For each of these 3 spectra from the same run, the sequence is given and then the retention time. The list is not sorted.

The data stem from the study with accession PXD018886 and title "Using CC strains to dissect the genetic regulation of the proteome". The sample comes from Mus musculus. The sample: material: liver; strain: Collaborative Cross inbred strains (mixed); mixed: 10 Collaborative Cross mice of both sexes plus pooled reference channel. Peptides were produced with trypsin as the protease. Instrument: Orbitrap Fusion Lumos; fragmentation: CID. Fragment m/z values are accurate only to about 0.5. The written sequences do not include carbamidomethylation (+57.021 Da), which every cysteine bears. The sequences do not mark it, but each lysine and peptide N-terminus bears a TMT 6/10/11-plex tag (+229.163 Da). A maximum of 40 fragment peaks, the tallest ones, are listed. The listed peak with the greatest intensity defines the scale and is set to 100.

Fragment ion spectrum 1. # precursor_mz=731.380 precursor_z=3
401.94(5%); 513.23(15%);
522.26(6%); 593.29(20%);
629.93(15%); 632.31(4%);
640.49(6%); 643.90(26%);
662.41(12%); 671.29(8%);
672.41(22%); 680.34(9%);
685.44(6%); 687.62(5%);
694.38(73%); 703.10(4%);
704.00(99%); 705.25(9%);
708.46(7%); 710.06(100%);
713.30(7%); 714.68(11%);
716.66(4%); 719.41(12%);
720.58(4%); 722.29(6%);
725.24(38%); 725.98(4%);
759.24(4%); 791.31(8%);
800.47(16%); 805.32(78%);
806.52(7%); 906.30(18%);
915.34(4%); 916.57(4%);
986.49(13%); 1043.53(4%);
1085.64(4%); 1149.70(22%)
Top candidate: LM[+15.9949]SQPLAYHTPDCGK
Probability: 0.98
Runners-up: nothing close
Annotation: 513.23 (y7-H2O++) | 522.26 (y7++) | 593.29 (y3+) | 643.90 (b9++) | 685.44 (b10-H2O++) | 694.38 (b10++) | 705.25 (b4+) | 708.46 (y4+) | 725.24 (prec-H2O+++) | 791.31 (b12-H2O++) | 800.47 (b12++) | 805.32 (y5+) | 906.30 (y6+) | 915.34 (b6+) | 986.49 (b7+) | 1043.53 (y7+) | 1149.70 (b8+)
Recorded at 18.3 min

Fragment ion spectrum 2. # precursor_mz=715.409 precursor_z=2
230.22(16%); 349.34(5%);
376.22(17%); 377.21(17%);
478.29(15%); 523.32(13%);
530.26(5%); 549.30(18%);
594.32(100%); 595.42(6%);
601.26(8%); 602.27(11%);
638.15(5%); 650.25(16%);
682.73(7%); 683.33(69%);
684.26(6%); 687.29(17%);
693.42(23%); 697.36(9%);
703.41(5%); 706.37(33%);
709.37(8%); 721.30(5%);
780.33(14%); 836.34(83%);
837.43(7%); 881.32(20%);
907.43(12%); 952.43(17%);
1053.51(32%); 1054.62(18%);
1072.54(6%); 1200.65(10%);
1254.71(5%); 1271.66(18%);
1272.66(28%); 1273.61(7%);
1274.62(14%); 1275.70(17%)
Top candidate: FTATADAFK
Probability: 0.99
Runners-up: nothing close
Annotation: 349.34 (a1+) | 376.22 (y1+) | 377.21 (b1+) | 478.29 (b2+) | 523.32 (y2+) | 549.30 (b3+) | 594.32 (y3+) | 595.42 (y3+ isotope) | 650.25 (b4+) | 703.41 (b5-H2O+) | 706.37 (prec-H2O++) | 709.37 (y4+) | 721.30 (b5+) | 780.33 (y5+) | 836.34 (b6+) | 837.43 (b6+ isotope) | 881.32 (y6+) | 907.43 (b7+) | 952.43 (y7+) | 1053.51 (y8+) | 1054.62 (y8+ isotope)
Recorded at 35.5 min

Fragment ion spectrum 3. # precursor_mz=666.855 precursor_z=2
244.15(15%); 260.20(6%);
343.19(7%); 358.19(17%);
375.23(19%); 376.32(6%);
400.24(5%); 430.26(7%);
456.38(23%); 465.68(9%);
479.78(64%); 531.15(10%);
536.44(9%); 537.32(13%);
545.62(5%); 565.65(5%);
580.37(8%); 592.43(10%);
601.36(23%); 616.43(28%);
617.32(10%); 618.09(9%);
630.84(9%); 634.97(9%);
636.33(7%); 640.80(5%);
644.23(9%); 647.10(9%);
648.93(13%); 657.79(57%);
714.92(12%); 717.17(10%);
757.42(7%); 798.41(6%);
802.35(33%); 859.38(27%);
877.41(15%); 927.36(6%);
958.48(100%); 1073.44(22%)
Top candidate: ILCGEGVDQL
Probability: 0.99
Runners-up: nothing close
Annotation: 260.20 (y2+) | 343.19 (b1+) | 358.19 (y3-NH3+) | 375.23 (y3+) | 376.32 (y3+ isotope) | 456.38 (b2+) | 531.15 (y5+) | 616.43 (b3+) | 617.32 (b3+ isotope) | 657.79 (prec-H2O++) | 717.17 (y7+) | 802.35 (b5+) | 859.38 (b6+) | 877.41 (y8+) | 958.48 (b7+) | 1073.44 (b8+)
Recorded at 56.9 min